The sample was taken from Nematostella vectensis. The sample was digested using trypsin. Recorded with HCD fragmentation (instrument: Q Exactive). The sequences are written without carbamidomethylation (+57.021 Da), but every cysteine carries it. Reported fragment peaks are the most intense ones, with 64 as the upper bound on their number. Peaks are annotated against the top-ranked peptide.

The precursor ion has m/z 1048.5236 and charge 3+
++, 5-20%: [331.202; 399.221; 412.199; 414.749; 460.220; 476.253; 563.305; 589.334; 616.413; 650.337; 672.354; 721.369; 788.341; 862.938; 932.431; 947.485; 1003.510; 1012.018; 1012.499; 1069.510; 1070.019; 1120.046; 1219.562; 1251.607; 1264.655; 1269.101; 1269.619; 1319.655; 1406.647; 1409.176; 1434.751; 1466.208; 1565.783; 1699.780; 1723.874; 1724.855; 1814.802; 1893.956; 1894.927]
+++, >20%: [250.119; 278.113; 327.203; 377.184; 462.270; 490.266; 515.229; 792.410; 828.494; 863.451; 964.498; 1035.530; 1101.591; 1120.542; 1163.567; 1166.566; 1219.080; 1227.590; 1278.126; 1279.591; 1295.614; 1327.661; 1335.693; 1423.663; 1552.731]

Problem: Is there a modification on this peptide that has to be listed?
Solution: Modifications to report: none.

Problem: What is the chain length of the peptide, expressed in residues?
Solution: Length: 29 residues.

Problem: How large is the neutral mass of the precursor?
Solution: A neutral mass of 3142.549 Da follows from (m/z − 1.00728) × 3.

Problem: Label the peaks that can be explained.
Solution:
y7	828.494
y24++	1278.126
b3	327.203
y22++	1163.567
b4	490.266
internal VNY	377.184
internal NY	278.113
internal NY-CO	250.119
a4	462.270
y25++	1327.661
y21++ isotope	1120.542
y12	1335.693
y10	1101.591
y23-NH3++	1219.080
y23++	1227.590
y11	1264.655
y19++	1012.018
y20++ isotope	1070.019
y27++	1466.208
y21++	1120.046
y18++	947.485
y26++	1409.176
y24-H2O++	1269.101
internal VNYV	476.253
y5	616.413
y16	1723.874
y13	1434.751
b5	589.334
y20++	1069.510
y18	1893.956
y7++	414.749
y24-NH3++	1269.619
y19-NH3++	1003.510
y14	1565.783

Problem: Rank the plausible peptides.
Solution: IVNYVTQSTDEGLGTMVAYGTDPDRLSLK, 99%

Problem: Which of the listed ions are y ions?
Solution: y5, y7, y10, y11, y12, y13, y14, y16, y18, y19, y20, y21, y22, y23, y24, y25, y26 and y27.

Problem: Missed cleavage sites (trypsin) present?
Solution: Yes; the enzyme missed 1, after R25.

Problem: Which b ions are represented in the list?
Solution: b3, b4 and b5.